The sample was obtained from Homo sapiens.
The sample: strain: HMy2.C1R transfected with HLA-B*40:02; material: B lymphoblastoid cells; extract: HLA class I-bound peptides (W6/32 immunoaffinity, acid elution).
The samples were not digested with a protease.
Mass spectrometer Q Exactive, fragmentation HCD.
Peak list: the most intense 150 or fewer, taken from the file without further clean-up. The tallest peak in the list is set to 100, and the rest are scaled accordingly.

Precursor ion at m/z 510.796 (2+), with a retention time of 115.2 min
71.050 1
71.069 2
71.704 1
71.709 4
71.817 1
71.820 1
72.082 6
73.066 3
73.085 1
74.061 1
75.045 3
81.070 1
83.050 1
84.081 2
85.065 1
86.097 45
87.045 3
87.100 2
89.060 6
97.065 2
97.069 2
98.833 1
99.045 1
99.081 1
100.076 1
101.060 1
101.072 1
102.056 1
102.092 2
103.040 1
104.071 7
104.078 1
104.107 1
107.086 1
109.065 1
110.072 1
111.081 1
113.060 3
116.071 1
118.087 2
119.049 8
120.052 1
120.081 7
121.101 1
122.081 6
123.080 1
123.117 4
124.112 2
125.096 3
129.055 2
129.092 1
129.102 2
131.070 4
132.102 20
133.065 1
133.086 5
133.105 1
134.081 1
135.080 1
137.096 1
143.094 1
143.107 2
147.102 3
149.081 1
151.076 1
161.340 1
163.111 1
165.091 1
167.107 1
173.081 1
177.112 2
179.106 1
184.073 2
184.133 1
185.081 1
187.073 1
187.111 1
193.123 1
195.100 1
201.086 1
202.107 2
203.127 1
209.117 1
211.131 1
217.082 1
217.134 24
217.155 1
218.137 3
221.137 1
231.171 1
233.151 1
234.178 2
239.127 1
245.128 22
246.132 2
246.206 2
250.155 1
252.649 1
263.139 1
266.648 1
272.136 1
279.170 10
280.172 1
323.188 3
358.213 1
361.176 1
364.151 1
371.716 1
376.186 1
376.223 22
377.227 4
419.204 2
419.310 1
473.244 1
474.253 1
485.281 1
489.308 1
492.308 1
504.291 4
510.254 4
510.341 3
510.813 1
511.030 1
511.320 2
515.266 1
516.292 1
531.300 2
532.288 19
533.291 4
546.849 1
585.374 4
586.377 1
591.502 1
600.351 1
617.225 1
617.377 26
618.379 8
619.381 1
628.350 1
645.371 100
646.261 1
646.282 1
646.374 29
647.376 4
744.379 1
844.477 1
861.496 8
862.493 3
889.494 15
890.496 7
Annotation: {"86.097": "imm. L/I", "87.100": "imm. L/I isotope", "120.081": "imm. F", "132.102": "y1", "133.105": "y1 isotope", "217.134": "int PF-CO", "218.137": "int PF-CO isotope", "245.128": "int PF", "246.132": "int PF isotope", "266.648": "b4²⁺", "272.136": "b2", "279.170": "y2", "280.172": "y2 isotope", "323.188": "b5²⁺", "358.213": "y3-H2O", "371.716": "b6²⁺", "376.186": "int DFL", "376.223": "y3", "377.227": "y3 isotope", "419.204": "b3", "489.308": "y4", "504.291": "a4", "515.266": "b4-NH3", "532.288": "b4", "533.291": "b4 isotope", "617.377": "a5", "618.379": "a5 isotope", "619.381": "a5 2nd isotope", "628.350": "b5-NH3", "645.371": "b5", "646.374": "b5 isotope", "647.376": "b5 2nd isotope", "861.496": "a7", "862.493": "a7 isotope", "889.494": "b7", "890.496": "b7 isotope"}
ID: RDFLLPFL
How sure: near certain, 98%
Also possible: none
Mods: none
Formula: C51H77N11O11
Calculated monoisotopic mass: 1019.5804 Da
Bonds covered: 6 of 7
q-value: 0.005
Protein match: 26S proteasome non-ATPase regulatory subunit 3 (PSMD3, O43242)
Protein's organism: Homo sapiens
Observed mass: 1019.577 Da
Order not fixed by the main ion series: R1-D2